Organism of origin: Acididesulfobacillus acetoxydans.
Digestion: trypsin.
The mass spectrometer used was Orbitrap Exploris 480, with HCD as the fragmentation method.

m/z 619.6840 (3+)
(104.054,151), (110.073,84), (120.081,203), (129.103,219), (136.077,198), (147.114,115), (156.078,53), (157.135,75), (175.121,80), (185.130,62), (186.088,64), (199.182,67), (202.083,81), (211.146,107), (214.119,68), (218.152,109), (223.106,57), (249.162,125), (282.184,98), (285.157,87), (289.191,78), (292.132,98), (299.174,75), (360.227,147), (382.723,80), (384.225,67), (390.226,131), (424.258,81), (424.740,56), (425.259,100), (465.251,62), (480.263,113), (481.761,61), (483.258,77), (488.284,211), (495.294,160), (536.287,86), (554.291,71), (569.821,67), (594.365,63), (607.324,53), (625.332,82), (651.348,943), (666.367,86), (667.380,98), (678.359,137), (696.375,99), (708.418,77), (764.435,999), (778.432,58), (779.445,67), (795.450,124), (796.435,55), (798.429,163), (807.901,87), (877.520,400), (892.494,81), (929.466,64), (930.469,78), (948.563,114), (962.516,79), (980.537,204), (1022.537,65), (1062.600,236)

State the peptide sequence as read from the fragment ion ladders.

Precursor: m/z 619.6840; charge: 3+; neutral mass: 1856.030 Da.

Starting from water plus a proton (19.018), the y series reads from the C-terminus:
y1 147.114: +128.096 = K
y2 218.152: +71.038 = A
y3 289.191: +71.039 = A
y4 360.227: +71.036 = A
y5 488.284: +128.057 = Q
y6 651.348: +163.064 = Y
y7 764.435: +113.087 = L/I
y8 877.520: +113.085 = L/I
y9 948.563: +71.043 = A
y10 1062.600: +114.037 = N
Subtract the last y ion from the whole peptide (MH+): 794.44 = a gap that this step does not resolve

Stepping through the b ions from the N-terminus, beginning from a proton (1.007):
b ion 202.083: +201.076 = tentatively N + S, order unknown
b ion 483.258: +281.175 = a gap that this step does not resolve
b ion 554.291: +71.033 = A
b ion 625.332: +71.041 = A
b ion 696.375: +71.043 = A
b ion 795.450: +99.075 = V
b ion 980.537: +185.087 = tentatively A + N, or G + Q, order unknown

Result: [gap 201.076][gap 281.175]AAAVNALLYQAAAK, incomplete where a mass is shown. L is written for L/I.

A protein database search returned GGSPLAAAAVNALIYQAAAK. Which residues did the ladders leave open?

GGS weighs 201.075, for the gap of 201.076.
PLA weighs 281.174, for the gap of 281.175.
Peptide mass: 1856.016 Da (calculated).

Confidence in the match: 99%
Fragment annotation: 764.435 -> y7, 651.348 -> y6, 877.520 -> y8, 1062.600 -> y10, 129.103 -> y1-H2O, 488.284 -> y5, 980.537 -> b12, 136.077 -> imm. Y, 495.294 -> PLAAAA internal, 360.227 -> y4, 678.359 -> b9-H2O, 795.450 -> b10, 147.114 -> y1, 948.563 -> y9, 218.152 -> y2, 211.146 -> PL internal, 696.375 -> b9, 282.184 -> PLA internal, 292.132 -> YQ internal, 285.157 -> AVN internal, 536.287 -> b7-H2O, 625.332 -> b8, 202.083 -> b3, 424.258 -> PLAAA internal, 382.723 -> y7²⁺, 962.516 -> b12-H2O, 289.191 -> y3, 483.258 -> b6, 157.135 -> LA-CO internal, 299.174 -> NAL internal, 554.291 -> b7, 214.119 -> VN internal, 186.088 -> NA internal, 185.130 -> LA internal, 465.251 -> b6-H2O, 607.324 -> b8-H2O